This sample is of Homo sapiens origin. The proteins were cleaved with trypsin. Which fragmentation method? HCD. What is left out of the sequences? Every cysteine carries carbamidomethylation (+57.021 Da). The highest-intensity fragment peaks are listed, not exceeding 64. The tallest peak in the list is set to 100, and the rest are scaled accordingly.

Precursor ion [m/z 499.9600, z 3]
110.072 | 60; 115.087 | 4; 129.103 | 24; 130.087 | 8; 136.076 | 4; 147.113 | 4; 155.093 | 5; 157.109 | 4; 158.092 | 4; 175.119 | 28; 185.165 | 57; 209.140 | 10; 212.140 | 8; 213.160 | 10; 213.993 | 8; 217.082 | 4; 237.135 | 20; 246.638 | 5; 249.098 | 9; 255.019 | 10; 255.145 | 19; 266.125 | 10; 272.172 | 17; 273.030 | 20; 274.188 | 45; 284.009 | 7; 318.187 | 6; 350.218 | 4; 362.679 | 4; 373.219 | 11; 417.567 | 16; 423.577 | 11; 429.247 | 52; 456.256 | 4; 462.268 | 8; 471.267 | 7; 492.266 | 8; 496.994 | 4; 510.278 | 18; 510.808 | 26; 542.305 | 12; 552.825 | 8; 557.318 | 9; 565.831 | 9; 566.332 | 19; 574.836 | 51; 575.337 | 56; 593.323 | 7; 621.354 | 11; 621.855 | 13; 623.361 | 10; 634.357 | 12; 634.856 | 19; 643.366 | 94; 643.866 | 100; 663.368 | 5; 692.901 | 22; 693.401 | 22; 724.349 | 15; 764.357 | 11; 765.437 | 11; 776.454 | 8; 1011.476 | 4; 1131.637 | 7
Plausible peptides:
#1 IVHQVRAAIHTPR | probable, 90%
Modifications: none; Theoretical neutral mass: 1496.8688 Da; Explained intensity: 70%; From protein: Arrestin domain-containing protein 1 (ARRDC1, Q8N5I2); Organism: Homo sapiens
Labelled peaks:
110.072 → imm H
157.109 → y1-H2O
158.092 → y1-NH3
175.119 → y1
185.165 → a2
209.140 → int. VH-CO
213.160 → b2
237.135 → int. VH
246.638 → y4-H2O++
255.145 → y2-NH3
266.125 → int. HQ
272.172 → y2
350.218 → b3
373.219 → y3
429.247 → y11+++
462.268 → y12+++
492.266 → y4-H2O
510.278 → y4
510.808 → y9++
565.831 → y10-H2O++
574.836 → y10++
575.337 → y10++ iso1
623.361 → y5
634.357 → y11-H2O++
634.856 → y11-NH3++
643.366 → y11++
643.866 → y11++ iso1
692.901 → y12++
693.401 → y12++ iso1
765.437 → y7
1131.637 → y10-NH3